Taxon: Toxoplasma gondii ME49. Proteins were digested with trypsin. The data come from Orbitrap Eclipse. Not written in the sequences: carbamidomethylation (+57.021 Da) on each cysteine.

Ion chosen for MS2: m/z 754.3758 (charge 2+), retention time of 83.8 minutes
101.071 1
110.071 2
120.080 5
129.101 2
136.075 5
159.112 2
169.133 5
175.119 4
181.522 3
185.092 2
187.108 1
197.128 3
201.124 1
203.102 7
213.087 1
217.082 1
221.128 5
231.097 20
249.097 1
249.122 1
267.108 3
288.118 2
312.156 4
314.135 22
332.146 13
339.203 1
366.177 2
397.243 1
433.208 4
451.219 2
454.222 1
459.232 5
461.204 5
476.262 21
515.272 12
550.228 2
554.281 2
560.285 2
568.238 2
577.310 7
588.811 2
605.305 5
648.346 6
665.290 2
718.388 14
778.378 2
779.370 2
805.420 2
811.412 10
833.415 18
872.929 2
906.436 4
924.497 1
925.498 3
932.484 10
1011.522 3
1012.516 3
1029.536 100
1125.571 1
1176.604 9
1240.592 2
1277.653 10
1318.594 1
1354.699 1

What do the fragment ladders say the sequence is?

The precursor is at m/z 754.3758, its charge is 2+, and its neutral mass is 1506.737 Da.

Here is the y series, read from the C-terminus and starting from water plus a proton (19.018):
y1 175.119: +156.101 = R
y ion 476.262: +301.143 = a gap that this step does not resolve
y ion 605.305: +129.043 = E
y ion 718.388: +113.083 = L/I
y ion 833.415: +115.027 = D
y ion 932.484: +99.069 = V
y ion 1029.536: +97.052 = P
y ion 1176.604: +147.068 = F
y ion 1277.653: +101.049 = T
Gap from the last y ion to MH+: 230.09 = a gap that fits E + T, or M + V (order open)

b series | from N-terminus | start H+ (1.007):
b2 231.097: +230.090 = a gap that fits E + T, or M + V (order open)
b3 332.146: +101.049 = T

What the steps support is [230.090]TFPVDLE[301.143]R; they leave the rest open. L stands for leucine or isoleucine, which have the same mass.

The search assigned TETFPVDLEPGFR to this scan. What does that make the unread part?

230.090 Da is TE, whose residues add up to 230.090.
301.143 Da is PGF, whose residues add up to 301.143.
Total: 1506.735 Da calculated, 1506.737 Da from the precursor.

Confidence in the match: 99%
Fragment assignments: [(1029.536, "y(9)"), (314.135, "b(3)-H2O"), (476.262, "y(4)"), (231.097, "b(2)"), (833.415, "y(7)"), (718.388, "y(6)"), (332.146, "b(3)"), (515.272, "y(9) 2+"), (1277.653, "y(11)"), (932.484, "y(8)"), (1176.604, "y(10)"), (203.102, "a(2)"), (169.133, "internal PV-CO"), (605.305, "y(5)"), (221.128, "internal TF-CO"), (461.204, "b(4)-H2O"), (120.080, "imm F"), (459.232, "y(4)-NH3"), (175.119, "y(1)"), (312.156, "internal PVD"), (1012.516, "y(9)-NH3"), (1011.522, "y(9)-H2O"), (197.128, "internal PV"), (588.811, "y(10) 2+"), (554.281, "internal PVDLE"), (249.122, "internal TF"), (213.087, "b(2)-H2O")]
Likely also present: EHVSDPLQLDNSLYAPSFAR, charge 3, m/z 753.71; its peaks: b(2) 267.108, b(3) 366.177, b(5) 568.238, y(5) 577.310, y(6) 648.346, b(6) 665.290, b(7) 778.378, y(7) 811.412, b(8) 906.436, y(8) 924.497, y(10) 1125.571, y(11) 1240.592